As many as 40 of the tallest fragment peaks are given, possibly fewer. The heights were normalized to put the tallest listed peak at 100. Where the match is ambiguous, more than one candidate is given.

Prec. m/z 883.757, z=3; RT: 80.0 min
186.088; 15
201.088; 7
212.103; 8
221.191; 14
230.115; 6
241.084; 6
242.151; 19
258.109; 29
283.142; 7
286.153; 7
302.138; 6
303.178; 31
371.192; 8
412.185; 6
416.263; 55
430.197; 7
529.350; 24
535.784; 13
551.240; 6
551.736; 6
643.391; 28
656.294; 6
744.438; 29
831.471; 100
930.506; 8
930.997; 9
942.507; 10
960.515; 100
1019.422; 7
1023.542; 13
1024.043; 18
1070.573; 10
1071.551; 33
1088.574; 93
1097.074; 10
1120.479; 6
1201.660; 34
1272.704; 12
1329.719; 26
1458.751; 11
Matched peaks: 186.088 -> b2, 201.088 -> internal-AE, 212.103 -> internal-QT-H2O, 230.115 -> internal-QT, 242.151 -> internal-LQ, 258.109 -> internal-QE, 286.153 -> y2-NH3, 302.138 -> internal-TAE, 303.178 -> y2, 371.192 -> internal-LQE, 416.263 -> y3, 430.197 -> internal-QTAE, 529.350 -> y4, 535.784 -> y9-H2O++, 643.391 -> y5, 744.438 -> y6, 831.471 -> y7, 942.507 -> y8-H2O, 960.515 -> y8, 1070.573 -> y9-H2O, 1071.551 -> y9-NH3, 1088.574 -> y9, 1201.660 -> y10, 1272.704 -> y11, 1329.719 -> y12, 1458.751 -> y13
Putative peptide: NANDGM[Oxidation]SLAQTAEGALQESTNILQR at M+1
Probability: 0.35
Next best: NAN[Deamidated]DGM[Oxidation]SLAQTAEGALQESTNILQR [0.35]; NANDGM[Oxidation]SLAQ[Deamidated]TAEGALQESTNILQR [0.10]
Neutral mass: 2648.249 Da (M+1 peak)

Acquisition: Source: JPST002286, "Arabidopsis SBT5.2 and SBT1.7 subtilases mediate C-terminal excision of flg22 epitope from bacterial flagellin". Experimental condition: organism: Arabidopsis thaliana; strain: Columbia; material: submerged culture medium; genotype: wild type; medium: B5 liquid medium with 1% sucrose; extract: Lys-C/trypsin digest. Enzyme used for proteolysis: trypsin. Mass spectrometer Q Exactive, fragmentation HCD.